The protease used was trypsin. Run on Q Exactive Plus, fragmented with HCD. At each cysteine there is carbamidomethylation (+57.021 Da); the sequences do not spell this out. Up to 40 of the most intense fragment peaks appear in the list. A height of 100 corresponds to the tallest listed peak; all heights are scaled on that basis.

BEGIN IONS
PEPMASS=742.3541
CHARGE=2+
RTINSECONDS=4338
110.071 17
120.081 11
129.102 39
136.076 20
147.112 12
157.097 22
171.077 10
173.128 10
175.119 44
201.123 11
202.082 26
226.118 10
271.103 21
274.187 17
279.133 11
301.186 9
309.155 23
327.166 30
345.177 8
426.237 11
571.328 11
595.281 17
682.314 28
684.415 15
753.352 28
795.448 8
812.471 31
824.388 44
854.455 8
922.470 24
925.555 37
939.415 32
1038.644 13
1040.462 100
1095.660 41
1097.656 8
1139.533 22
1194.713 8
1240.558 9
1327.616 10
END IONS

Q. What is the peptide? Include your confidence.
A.
1) GVSTVTDAASGTFDR [almost certain]

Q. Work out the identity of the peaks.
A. imm(F) (120.08), a_2 (129.10), b_2 (157.10), internal-TV-CO (173.13), y_1 (175.12), internal-TV (201.12), b_3-H2O (226.12), b_4-H2O (327.17), b_4 (345.18), b_5-H2O (426.24), y_5 (595.28), y_6 (682.31), y_7 (753.35), y_8 (824.39), y_9 (939.42), y_10 (1040.46), y_11 (1139.53), y_13 (1327.62)

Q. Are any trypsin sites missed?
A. No site was missed.

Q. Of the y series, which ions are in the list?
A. y1, y5, y6, y7, y8, y9, y10, y11 and y13.